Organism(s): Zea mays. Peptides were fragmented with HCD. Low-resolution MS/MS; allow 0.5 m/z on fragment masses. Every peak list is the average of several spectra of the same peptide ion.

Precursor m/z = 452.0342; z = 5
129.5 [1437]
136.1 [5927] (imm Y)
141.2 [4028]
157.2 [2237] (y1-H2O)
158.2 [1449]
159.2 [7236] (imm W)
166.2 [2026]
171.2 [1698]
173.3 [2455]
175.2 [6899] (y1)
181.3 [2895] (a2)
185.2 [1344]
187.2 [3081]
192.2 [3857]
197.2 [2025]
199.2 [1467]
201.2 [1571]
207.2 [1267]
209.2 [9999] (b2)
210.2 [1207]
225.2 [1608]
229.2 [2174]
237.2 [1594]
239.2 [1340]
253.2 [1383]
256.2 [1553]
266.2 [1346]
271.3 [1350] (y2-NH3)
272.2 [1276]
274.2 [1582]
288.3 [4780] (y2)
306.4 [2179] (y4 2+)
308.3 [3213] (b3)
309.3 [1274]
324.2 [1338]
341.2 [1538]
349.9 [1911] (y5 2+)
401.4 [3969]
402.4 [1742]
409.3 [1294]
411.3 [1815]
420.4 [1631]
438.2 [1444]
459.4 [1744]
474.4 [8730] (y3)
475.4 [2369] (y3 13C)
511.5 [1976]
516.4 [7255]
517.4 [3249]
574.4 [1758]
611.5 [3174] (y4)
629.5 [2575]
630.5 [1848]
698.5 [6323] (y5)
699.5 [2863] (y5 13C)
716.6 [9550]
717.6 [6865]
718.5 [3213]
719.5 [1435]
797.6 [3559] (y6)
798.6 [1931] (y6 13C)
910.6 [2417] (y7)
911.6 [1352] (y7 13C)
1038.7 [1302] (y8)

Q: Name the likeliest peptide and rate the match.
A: AHVVTHDTGYHQLVSHWLR
Confidence: very high

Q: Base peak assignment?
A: mz=209.2; ion=b2; description=the first 2 residues (AH), charge 1+

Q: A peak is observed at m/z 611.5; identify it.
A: m/z 611.5: y4, the last 4 residues (HWLR), charge 1+.

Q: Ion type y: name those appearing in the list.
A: y1, y2, y3, y4, y5, y6, y7 and y8.

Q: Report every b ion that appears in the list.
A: b2 and b3.